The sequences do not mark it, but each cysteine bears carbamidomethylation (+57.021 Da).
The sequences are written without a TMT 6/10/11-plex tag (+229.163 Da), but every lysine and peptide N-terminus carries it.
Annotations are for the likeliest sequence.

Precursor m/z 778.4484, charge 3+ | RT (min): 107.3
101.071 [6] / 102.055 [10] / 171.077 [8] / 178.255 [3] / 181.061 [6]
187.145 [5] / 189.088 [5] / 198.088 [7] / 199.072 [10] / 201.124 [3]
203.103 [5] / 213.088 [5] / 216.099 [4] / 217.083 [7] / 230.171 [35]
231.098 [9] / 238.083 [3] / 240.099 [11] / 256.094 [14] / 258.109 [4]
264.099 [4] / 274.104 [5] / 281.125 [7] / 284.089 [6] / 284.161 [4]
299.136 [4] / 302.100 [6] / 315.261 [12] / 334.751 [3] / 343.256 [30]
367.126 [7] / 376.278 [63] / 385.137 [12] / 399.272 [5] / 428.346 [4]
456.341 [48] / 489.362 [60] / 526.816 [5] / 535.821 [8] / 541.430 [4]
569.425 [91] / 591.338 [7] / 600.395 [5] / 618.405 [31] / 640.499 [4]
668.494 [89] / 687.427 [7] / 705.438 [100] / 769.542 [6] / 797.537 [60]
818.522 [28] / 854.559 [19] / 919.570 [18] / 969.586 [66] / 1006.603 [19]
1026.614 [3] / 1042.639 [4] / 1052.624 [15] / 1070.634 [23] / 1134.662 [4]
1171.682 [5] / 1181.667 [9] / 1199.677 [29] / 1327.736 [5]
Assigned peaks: 376.28 is y_1+, 489.36 is y_2+, 618.41 is y_3+, 705.44 is y_4+, 818.52 is y_5+, 919.57 is y_6+, 1006.60 is y_7+, 1134.66 is y_8+, 343.26 is b_1+, 456.34 is b_2+, 569.43 is b_3+, 668.49 is b_4+, 797.54 is b_5+, 854.56 is b_6+, 969.59 is b_7+, 1070.63 is b_8+, 1199.68 is b_9+, 1327.74 is b_10+, 600.40 is y_3-H2O+, 687.43 is y_4-H2O+, 1052.62 is b_8-H2O+, 1181.67 is b_9-H2O+, 315.26 is a_1+, 428.35 is a_2+, 541.43 is a_3+, 640.50 is a_4+, 769.54 is a_5+, 1042.64 is a_8+, 1171.68 is a_9+, 171.08 is internal-ST-H2O, 189.09 is internal-ST, 198.09 is internal-QS-H2O, 199.07 is internal-DT-H2O, 201.12 is internal-LS, 203.10 is internal-TE-CO, 213.09 is internal-TE-H2O, 216.10 is internal-QS, 217.08 is internal-DT, 231.10 is internal-TE, 240.10 is internal-EQ-H2O, 256.09 is internal-GDT-H2O, 258.11 is internal-EQ, 274.10 is internal-GDT, 284.09 is internal-EGD-H2O, 302.10 is internal-EGD, 101.07 is imm Q, 102.06 is imm E, 230.17 is cleaved tag
Assignment: IILVEGDTEQSTLSELK - 0.99
Mods: only the fixed ones | Elemental formula: C97[13C]8H179N21[15N]2O35 | Theoretical neutral mass: 2332.3143 Da | Error: +3.9 ppm | Bonds covered: 16 of 16 | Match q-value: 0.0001 | Source protein: ATP-dependent endonuclease of the OLD family-like protein (Dhaf_4449, B8FVQ2)

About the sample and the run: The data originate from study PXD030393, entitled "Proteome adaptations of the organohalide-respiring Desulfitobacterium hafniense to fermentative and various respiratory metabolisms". Origin (species): Desulfitobacterium hafniense DCB-2. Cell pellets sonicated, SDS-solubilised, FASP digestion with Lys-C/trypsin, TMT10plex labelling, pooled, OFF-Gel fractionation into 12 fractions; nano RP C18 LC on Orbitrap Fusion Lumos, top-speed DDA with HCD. Recorded for this sample: strain: DCB-2; material: cells; extract: OFF-Gel peptide fraction; fraction: 01. The sample was digested using trypsin. Note that the data were acquired on Orbitrap Fusion Lumos with HCD fragmentation.